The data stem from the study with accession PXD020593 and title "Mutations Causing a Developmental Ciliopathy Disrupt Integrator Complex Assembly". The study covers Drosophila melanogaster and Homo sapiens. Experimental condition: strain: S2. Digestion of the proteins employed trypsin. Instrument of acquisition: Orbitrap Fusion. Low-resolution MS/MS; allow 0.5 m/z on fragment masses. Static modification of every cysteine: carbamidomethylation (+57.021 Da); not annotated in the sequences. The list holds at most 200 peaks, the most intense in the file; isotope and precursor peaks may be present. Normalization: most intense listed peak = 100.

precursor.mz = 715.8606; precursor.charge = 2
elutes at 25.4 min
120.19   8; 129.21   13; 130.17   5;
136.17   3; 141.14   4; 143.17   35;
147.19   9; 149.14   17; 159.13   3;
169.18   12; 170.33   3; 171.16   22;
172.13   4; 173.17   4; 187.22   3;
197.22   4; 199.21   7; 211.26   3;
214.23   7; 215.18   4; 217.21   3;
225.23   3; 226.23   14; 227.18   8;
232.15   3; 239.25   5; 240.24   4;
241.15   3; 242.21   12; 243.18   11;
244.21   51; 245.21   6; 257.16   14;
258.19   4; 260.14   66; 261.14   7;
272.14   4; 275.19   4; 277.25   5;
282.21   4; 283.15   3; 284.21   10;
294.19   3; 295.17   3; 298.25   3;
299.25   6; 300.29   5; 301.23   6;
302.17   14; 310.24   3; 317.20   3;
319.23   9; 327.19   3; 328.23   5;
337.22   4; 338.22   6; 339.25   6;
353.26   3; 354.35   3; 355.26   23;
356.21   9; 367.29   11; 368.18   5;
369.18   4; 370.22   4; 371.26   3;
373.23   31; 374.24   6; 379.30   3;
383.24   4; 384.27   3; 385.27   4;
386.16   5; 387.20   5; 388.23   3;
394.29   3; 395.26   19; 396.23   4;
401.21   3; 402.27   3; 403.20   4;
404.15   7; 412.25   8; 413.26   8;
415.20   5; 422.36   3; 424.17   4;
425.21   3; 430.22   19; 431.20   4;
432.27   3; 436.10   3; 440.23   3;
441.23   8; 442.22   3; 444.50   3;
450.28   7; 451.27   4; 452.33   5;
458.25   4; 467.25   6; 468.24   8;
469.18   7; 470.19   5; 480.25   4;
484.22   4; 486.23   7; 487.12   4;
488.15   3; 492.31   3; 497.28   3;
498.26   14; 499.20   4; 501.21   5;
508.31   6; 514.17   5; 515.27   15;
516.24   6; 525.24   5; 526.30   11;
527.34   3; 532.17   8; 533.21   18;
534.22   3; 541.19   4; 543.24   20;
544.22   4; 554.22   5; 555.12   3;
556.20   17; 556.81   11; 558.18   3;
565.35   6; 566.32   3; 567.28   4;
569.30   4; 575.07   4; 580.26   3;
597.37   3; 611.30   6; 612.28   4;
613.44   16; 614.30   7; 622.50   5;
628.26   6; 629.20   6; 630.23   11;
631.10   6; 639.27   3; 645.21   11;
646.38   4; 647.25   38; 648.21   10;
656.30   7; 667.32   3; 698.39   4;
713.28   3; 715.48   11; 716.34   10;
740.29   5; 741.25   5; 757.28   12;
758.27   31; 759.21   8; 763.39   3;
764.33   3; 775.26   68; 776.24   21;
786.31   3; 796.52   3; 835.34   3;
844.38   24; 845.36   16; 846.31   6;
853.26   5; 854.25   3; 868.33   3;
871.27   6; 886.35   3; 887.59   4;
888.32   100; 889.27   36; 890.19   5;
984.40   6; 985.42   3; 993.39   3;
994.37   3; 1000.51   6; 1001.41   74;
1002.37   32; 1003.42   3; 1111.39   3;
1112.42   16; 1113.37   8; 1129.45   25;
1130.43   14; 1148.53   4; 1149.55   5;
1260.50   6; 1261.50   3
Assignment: GIMQLIQNCEPK
Posterior probability: 99%
Could also be: none
Molecular formula: C60H103N17O19S2
Error: +0.6 ppm
Protein: Integrator complex subunit 11 (IntS11, Q9VAH9)
Location: 397-408
Protein's organism: Drosophila melanogaster
Observed mass: 1429.707 Da
Stretches of unproven order: G1-I2
Labelled peaks: 129.21 (y1-H2O); 143.17 (a2); 147.19 (y1); 171.16 (b2); 226.23 (y2-H2O); 244.21 (y2); 284.21 (b3-H2O); 302.17 (b3); 355.26 (y3-H2O); 373.23 (y3); 374.24 (y3 isotope); 412.25 (b4-H2O); 430.22 (b4); 431.20 (b4 isotope); 515.27 (a5 or y4-H2O); 525.24 (b5-H2O); 526.30 (b5-NH3); 527.34 (b5-NH3 isotope); 533.21 (y4); 534.22 (y4 isotope); 543.24 (b5); 544.22 (b5 isotope); 630.23 (y5-NH3); 647.25 (y5); 648.21 (y5 isotope); 656.30 (b6); 757.28 (y6-H2O); 758.27 (y6-NH3); 759.21 (y6-NH3 isotope); 775.26 (y6); 776.24 (y6 isotope); 888.32 (y7); 889.27 (y7 isotope); 1001.41 (y8); 1002.37 (y8 isotope); 1112.42 (y9-NH3); 1113.37 (y9-NH3 isotope); 1129.45 (y9); 1130.43 (y9 isotope)